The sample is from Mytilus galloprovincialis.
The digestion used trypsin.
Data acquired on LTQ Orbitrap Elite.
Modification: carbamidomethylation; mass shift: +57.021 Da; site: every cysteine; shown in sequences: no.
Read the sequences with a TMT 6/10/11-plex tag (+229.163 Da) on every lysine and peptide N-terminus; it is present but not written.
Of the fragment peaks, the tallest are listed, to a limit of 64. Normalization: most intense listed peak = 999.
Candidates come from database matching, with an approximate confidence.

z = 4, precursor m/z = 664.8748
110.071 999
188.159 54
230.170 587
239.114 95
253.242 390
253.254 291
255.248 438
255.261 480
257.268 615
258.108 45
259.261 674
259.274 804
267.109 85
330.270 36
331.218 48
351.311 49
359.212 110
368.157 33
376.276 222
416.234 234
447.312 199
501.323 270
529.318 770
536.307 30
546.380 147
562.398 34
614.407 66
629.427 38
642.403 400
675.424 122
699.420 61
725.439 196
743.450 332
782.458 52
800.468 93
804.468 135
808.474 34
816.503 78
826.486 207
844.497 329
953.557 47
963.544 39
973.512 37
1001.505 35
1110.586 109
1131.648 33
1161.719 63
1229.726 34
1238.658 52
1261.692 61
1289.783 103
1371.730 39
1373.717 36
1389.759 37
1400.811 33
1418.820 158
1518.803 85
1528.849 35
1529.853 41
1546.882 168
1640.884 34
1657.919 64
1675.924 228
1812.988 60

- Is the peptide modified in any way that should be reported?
  Negative.

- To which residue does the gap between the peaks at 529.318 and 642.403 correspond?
  Spacing 113.085 -> leucine or isoleucine (L/I), residue mass 113.084.

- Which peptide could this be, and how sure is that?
  EGIITTHEQEQKEEVAK
Confidence in the match: almost certain

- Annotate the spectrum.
  imm. H	110.071
cleaved tag	230.170
internal-TH	239.114
internal-EQ	258.108
internal-HE	267.109
a1	331.218
b1	359.212
internal-THE	368.157
y1	376.276
b2	416.234
y2	447.312
a3	501.323
b3	529.318
y3	546.380
a4	614.407
b4	642.403
y4	675.424
b5-H2O	725.439
b5	743.450
y5	804.468
a6	816.503
b6-H2O	826.486
b6	844.497
b7-H2O	963.544
y6	1161.719
b9	1238.658
y7	1289.783
y8-H2O	1400.811
y8	1418.820
y9-NH3	1529.853
y9	1546.882
y10-H2O	1657.919
y10	1675.924
y11	1812.988

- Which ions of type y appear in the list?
  y1, y2, y3, y4, y5, y6, y7, y8, y9, y10 and y11.

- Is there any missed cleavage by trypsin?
  1 (after K12).

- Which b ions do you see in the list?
  b1, b2, b3, b4, b5, b6 and b9.

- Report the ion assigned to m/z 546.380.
  The ion observed at m/z 546.380 is y3. It represents the last 3 residues (VAK), charge 1+.